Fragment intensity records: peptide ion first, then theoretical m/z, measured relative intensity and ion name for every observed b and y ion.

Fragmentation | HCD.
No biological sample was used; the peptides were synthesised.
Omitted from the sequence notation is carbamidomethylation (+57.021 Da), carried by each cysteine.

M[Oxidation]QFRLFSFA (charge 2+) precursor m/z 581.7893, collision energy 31
237.123|58 [y2]
276.101|17 [b2]
290.139|11 [b4 2+]
324.155|7 [y3]
346.681|14 [b5 2+]
420.215|12 [b6 2+]
423.170|4 [b3]
463.731|20 [b7 2+]
471.224|2 [y4]
579.271|16 [b4]
692.355|31 [b5]
740.409|17 [y6]
839.423|44 [b6]
887.477|50 [y7]
926.455|100 [b7]
1015.536|11 [y8]
1073.524|7 [b8]

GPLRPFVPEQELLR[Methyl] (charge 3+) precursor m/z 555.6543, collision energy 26
155.081|2 [b2]
189.135|4 [y1]
302.219|4 [y2]
334.698|3 [b6 2+]
336.706|2 [y5 2+]
384.232|31 [b7 2+]
415.303|6 [y3]
424.267|5 [b4]
432.758|9 [b8 2+]
449.753|100 [y7 2+]
497.279|4 [b9 2+]
499.287|2 [y8 2+]
544.345|13 [y4]
561.309|3 [b10 2+]
625.830|2 [b11 2+]
668.388|12 [b6]
672.404|24 [y5]
699.399|2 [y11 2+]
755.941|5 [y12 2+]
767.456|75 [b7]
801.446|12 [y6]
898.499|38 [y7]
993.552|4 [b9]

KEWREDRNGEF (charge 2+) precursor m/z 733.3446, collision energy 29
166.086|2 [y1]
500.752|6 [b7 2+]
557.773|4 [b8 2+]
586.284|3 [b9 2+]
600.325|1 [b4]
604.776|100 [y9 2+]
622.294|21 [y5]
650.805|26 [b10 2+]
669.297|5 [y10 2+]
729.368|6 [b5]
737.321|7 [y6]
844.395|15 [b6]
866.364|3 [y7]

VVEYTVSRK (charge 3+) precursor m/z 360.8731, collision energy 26
147.113|5 [y1]
199.144|27 [b2]
245.161|5 [y4 2+]
295.685|20 [y5 2+]
303.214|7 [y2]
328.187|7 [b3]
377.216|51 [y6 2+]
390.246|92 [y3]
441.738|42 [y7 2+]
489.314|66 [y4]
491.272|44 [y8 2+]
590.362|100 [y5]
753.425|66 [y6]
882.468|14 [y7]

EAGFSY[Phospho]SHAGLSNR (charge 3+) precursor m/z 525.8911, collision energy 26
175.119|2 [y1]
201.087|2 [b2]
376.194|2 [y3]
377.701|1 [y7 2+]
421.217|7 [y8 2+]
542.732|18 [y9 2+]
546.299|7 [y5]
586.248|100 [y10 2+]
617.337|6 [y6]
659.782|8 [y11 2+]
688.293|37 [y12 2+]
723.812|4 [y13 2+]
754.395|1 [y7]

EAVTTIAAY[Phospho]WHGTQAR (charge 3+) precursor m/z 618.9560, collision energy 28
175.119|3 [y1]
201.087|24 [b2]
246.156|1 [y2]
300.155|6 [b3]
335.175|1 [y6 2+]
475.262|3 [y4]
532.284|19 [y5]
549.729|10 [y8 2+]
585.248|29 [y9 2+]
620.767|100 [y10 2+]
669.343|14 [y6]
677.309|48 [y11 2+]
727.832|36 [y12 2+]
757.409|3 [b8]
778.356|45 [y13 2+]
827.891|9 [y14 2+]
855.422|11 [y7]
863.409|1 [y15 2+]
1098.452|7 [y8]
1169.489|10 [y9]
1240.526|10 [y10]

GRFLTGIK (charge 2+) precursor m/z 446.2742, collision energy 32
147.113|53 [y1]
214.130|4 [b2]
260.197|6 [y2]
317.218|5 [y3]
361.198|3 [b3]
373.221|5 [b7 2+]
418.266|6 [y4]
474.282|4 [b4]
575.330|6 [b5]
632.352|100 [b6]
678.419|7 [y6]
745.436|32 [b7]

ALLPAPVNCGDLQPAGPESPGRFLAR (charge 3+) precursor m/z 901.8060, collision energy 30
175.119|6 [y1]
185.128|52 [b2]
298.213|13 [b3]
395.265|3 [b4]
452.262|6 [y8 2+]
466.302|3 [b5]
565.309|3 [y10 2+]
593.820|3 [y11 2+]
677.865|30 [y13 2+]
719.431|4 [y6]
741.894|7 [y14 2+]
798.436|33 [y15 2+]
855.950|3 [y16 2+]
884.460|21 [y17 2+]
903.516|4 [y8]
964.476|16 [y18 2+]
1021.497|39 [y19 2+]
1071.031|10 [y20 2+]
1119.558|61 [y21 2+]
1155.076|13 [y22 2+]
1203.603|100 [y23 2+]
1260.145|3 [y24 2+]
1354.723|1 [y13]
1595.865|1 [y15]